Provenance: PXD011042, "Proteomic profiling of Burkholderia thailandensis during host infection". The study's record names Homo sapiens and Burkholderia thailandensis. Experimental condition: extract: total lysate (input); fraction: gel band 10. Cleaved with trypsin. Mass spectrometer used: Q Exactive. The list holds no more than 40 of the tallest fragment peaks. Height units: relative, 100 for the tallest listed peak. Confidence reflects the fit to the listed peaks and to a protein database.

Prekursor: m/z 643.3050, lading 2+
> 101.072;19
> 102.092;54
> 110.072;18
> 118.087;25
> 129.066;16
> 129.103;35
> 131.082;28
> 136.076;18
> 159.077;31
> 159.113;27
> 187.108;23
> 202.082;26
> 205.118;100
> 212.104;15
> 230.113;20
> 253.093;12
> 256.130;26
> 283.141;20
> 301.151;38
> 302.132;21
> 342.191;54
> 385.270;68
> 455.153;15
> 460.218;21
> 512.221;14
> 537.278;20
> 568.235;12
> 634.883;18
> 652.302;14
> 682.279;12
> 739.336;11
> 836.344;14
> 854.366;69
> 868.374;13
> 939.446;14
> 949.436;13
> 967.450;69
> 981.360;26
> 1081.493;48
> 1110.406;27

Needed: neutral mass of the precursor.
That works out to 1284.595 Da: (m/z − 1.00728) × 2.

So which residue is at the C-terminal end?
That is valine (V).

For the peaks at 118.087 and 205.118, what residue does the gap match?
The gap equals 87.031 and corresponds to serine (S), which has a residue mass of 87.032.

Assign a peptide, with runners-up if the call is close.
GATAVHDSDLNSV
ID confidence: 0.99
Competing matches: nothing close

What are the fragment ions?
a(2)+ 101.072
Imm-H 110.072
y(1)+ 118.087
b(2)+ 129.066
y(2)-H2O+ 187.108
int NS 202.082
y(2)+ 205.118
b(3)-H2O+ 212.104
b(3)+ 230.113
int HD 253.093
b(4)-H2O+ 283.141
b(4)+ 301.151
y(3)-NH3+ 302.132
int HDSD 455.153
b(6)+ 537.278
b(7)+ 652.302
b(8)+ 739.336
b(9)+ 854.366
y(8)-H2O+ 868.374
b(10)-H2O+ 949.436
b(10)+ 967.450
b(11)+ 1081.493